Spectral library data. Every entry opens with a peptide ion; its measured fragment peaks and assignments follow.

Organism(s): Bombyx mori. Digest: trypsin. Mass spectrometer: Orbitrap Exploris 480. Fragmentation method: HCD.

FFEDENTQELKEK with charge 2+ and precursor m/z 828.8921
175.120 / 5,
227.066 / 3 internal-ED-H2O,
232.141 / 4,
240.135 / 4,
242.187 / 3 internal-LK,
245.077 / 5 internal-ED,
249.124 / 8 internal-FE-CO,
258.145 / 12 y2-H2O+,
267.150 / 100 a2+,
276.156 / 13 y2+,
277.120 / 11 internal-FE,
278.116 / 4,
290.147 / 6,
295.145 / 37 b2+,
386.239 / 3 y3-H2O+,
392.146 / 7 internal-FED,
404.251 / 17 y3+,
406.173 / 9 b3-H2O+,
407.162 / 3,
423.263 / 4,
424.189 / 6 b3+,
517.336 / 15 y4+,
521.187 / 3 internal-FEDE,
539.212 / 5 b4+,
569.237 / 5,
570.234 / 3,
571.198 / 3,
587.358 / 4,
617.304 / 6 y10++,
646.380 / 10 y5+,
672.818 / 7 y11-H2O++,
681.824 / 9 y11++,
682.336 / 5,
686.353 / 16,
713.395 / 5,
717.271 / 3,
746.363 / 3 y12-H2O++,
755.359 / 13 y12++,
757.411 / 4 y6-NH3+,
764.377 / 4,
774.441 / 7 y6+,
810.408 / 4,
811.417 / 8,
819.902 / 6,
820.390 / 5 precursor-NH3++,
846.317 / 3,
875.486 / 12 y7+,
972.498 / 6 y8-NH3+,
989.530 / 18 y8+,
1087.491 / 4,
1100.567 / 4 y9-H2O+,
1101.554 / 3 y9-NH3+,
1118.569 / 16 y9+,
1198.533 / 4,
1215.607 / 3,
1216.560 / 10 y10-NH3+,
1217.544 / 5,
1233.601 / 33 y10+,
1344.632 / 11 y11-H2O+,
1346.603 / 2,
1362.643 / 42 y11+,
1364.598 / 3 b11-NH3+,
1509.716 / 5 y12+,
1510.684 / 4 b12+
Estimated probability: 99%

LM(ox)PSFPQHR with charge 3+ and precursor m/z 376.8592
120.081 / 100 F immonium,
128.107 / 18,
129.102 / 28,
130.066 / 5,
130.087 / 16,
132.081 / 4,
136.076 / 26,
147.113 / 22,
156.078 / 4,
157.098 / 10,
158.093 / 6 y1-NH3+,
159.092 / 11,
167.082 / 8,
169.134 / 5,
170.061 / 7,
173.129 / 7,
175.120 / 32 y1+,
180.102 / 56,
183.113 / 6,
185.092 / 11,
187.145 / 3,
191.119 / 4,
197.129 / 4 b2-CH4SO+,
201.124 / 17,
204.135 / 5,
207.114 / 3,
215.139 / 3,
219.114 / 4,
232.141 / 4,
235.109 / 4,
260.198 / 7,
261.128 / 4 b2+,
262.153 / 3,
269.149 / 6 y4++,
288.204 / 3,
292.679 / 4,
312.179 / 6 y2+,
314.152 / 4,
364.161 / 3,
409.221 / 6,
434.725 / 3 y7++,
440.237 / 5 y3+,
457.291 / 4,
460.292 / 6,
472.290 / 5,
476.261 / 4,
487.303 / 3,
490.290 / 3,
492.221 / 5,
496.302 / 7,
509.250 / 3,
519.223 / 10,
520.269 / 3 y4-NH3+,
524.249 / 18,
527.297 / 4,
537.291 / 27 y4+,
566.268 / 6,
597.350 / 9,
604.360 / 9,
605.313 / 8,
623.325 / 3,
647.317 / 3,
684.359 / 9 y5+,
771.392 / 19 y6+
Estimated probability: 99%

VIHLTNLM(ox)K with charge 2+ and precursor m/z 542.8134
120.081 / 7,
129.102 / 47 y1-H2O+,
130.087 / 16 y1-NH3+,
136.076 / 6,
138.066 / 4,
147.113 / 32 y1+,
166.061 / 9,
175.120 / 4,
185.144 / 3,
185.165 / 70 a2+,
212.140 / 4,
213.087 / 3,
213.161 / 8 b2+,
216.099 / 4 internal-TN,
223.156 / 27 internal-IH-CO,
228.284 / 3,
230.150 / 13 y2-CH4SO+,
234.124 / 5,
235.121 / 7,
244.166 / 6,
251.151 / 43 internal-IH,
276.138 / 3 y2-H2O+,
279.146 / 7,
294.149 / 22 y2+,
303.180 / 8,
306.232 / 4,
311.174 / 3 internal-LTN-H2O,
329.184 / 12 internal-LTN,
332.208 / 8 b3-H2O+,
340.124 / 9,
343.235 / 5 y3-CH4SO+,
350.219 / 61 b3+,
352.199 / 4 internal-HLT,
395.735 / 12,
404.739 / 100 y7-CH4SO++,
407.235 / 6 y3+,
427.733 / 7 y7-H2O++,
436.738 / 81 y7++,
457.279 / 4 y4-CH4SO+,
461.282 / 9 y8-CH4SO++,
463.304 / 10 b4+,
466.240 / 13 internal-HLTN,
493.281 / 14 y8++,
510.815 / 15 precursor-CH4SO++,
521.277 / 6 y4+,
540.315 / 4,
551.330 / 6,
558.327 / 30 y5-CH4SO+,
561.322 / 4,
579.326 / 27,
622.324 / 31 y5+,
653.404 / 3,
660.383 / 5 b6-H2O+,
662.369 / 10,
671.411 / 46 y6-CH4SO+,
678.397 / 13 b6+,
680.377 / 6,
726.362 / 10,
735.409 / 41 y6+,
763.486 / 4 a7+,
791.477 / 18 b7+,
808.469 / 41 y7-CH4SO+,
872.467 / 31 y7+,
1021.432 / 4
Estimated probability: 99%

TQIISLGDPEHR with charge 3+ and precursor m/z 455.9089
143.118 / 6 internal-LG-CO,
144.081 / 4,
145.097 / 4,
147.113 / 17,
158.093 / 6 y1-NH3+,
159.092 / 8,
167.081 / 5,
169.097 / 4,
169.134 / 4,
171.113 / 9 internal-LG,
173.092 / 3,
173.129 / 40 internal-IS-CO,
175.119 / 35 y1+,
178.050 / 4,
183.113 / 7 internal-IS-H2O,
187.109 / 4,
187.144 / 6,
195.076 / 23,
197.129 / 7,
199.108 / 6,
199.181 / 32 internal-II-CO,
201.124 / 20 internal-IS,
202.119 / 5 a2+,
209.104 / 9,
212.103 / 6 b2-H2O+,
213.087 / 4 b2-NH3+,
214.156 / 5,
215.139 / 5,
227.176 / 15 internal-II,
229.119 / 3,
230.114 / 55 b2+,
244.167 / 3,
255.145 / 3,
269.641 / 27 y4++,
286.140 / 4 internal-LGD,
288.203 / 4,
296.198 / 6 internal-IIS-H2O,
310.177 / 7,
312.179 / 26 y2+,
314.209 / 5 internal-IIS,
322.189 / 5,
327.155 / 3 y5++,
343.200 / 9 b3+,
355.666 / 4 y6++,
356.173 / 10,
373.172 / 4 internal-SLGD,
412.208 / 7 y7++,
423.237 / 11,
441.221 / 9 y3+,
521.248 / 4 y4-NH3+,
522.311 / 7,
538.274 / 100 y4+,
593.293 / 6,
625.296 / 7,
631.322 / 6,
653.303 / 6 y5+,
667.322 / 4,
710.323 / 29 y6+,
741.407 / 5,
768.385 / 4,
812.447 / 4,
823.406 / 12 y7+,
910.440 / 40 y8+,
1023.519 / 5 y9+
Estimated probability: 99%